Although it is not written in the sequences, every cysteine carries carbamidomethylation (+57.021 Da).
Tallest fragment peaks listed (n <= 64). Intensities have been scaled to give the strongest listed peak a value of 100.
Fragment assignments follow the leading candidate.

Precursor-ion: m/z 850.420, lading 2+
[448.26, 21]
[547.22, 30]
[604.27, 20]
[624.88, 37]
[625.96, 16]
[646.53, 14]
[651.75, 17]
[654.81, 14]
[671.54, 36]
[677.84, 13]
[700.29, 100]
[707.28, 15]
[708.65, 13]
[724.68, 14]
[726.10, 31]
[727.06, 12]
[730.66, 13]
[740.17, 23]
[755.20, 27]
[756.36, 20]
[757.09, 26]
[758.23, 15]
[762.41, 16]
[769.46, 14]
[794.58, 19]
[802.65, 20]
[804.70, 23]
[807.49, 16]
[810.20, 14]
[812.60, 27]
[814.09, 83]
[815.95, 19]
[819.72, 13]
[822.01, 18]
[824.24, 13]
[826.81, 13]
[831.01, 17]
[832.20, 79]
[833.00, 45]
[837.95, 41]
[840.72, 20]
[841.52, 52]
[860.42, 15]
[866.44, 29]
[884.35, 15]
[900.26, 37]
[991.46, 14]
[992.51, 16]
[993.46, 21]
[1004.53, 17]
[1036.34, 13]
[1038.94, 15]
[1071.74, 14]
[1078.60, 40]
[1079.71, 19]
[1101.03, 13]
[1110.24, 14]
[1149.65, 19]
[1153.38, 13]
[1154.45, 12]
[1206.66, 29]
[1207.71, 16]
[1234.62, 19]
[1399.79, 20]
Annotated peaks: 448.26: y4, 547.22: y5, 646.53: y6, 860.42: y8, 991.46: y9, 1078.60: y10, 1149.65: y11, 1206.66: y12, 604.27: b7-H2O, 1234.62: b13-H2O, 841.52: precursor-H2O²⁺, 1079.71: y10 isotope, 1207.71: y12 isotope
Rank 1: TFSGTGASMDVVVSSVR - high
Formula: C71H118N20O26S; Share of listed intensity explained: 21%; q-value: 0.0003; Protein match: 2-isopropylmalate synthase (KP509_03G094500, A0A8T2V5S8); Observed mass: 1698.825 Da; Stretches of unproven order: T1-T5, D10-V11, S14-R17

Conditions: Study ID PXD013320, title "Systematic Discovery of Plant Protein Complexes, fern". organism=Ceratopteris richardii. Sample details: run type: fraction series; material: frond extract; extract: native extract, size exclusion chromatography. Digestion of the proteins employed trypsin. Measurements were performed with Orbitrap Fusion as the instrument. Fragment masses are of low resolution, good to about 0.5 m/z.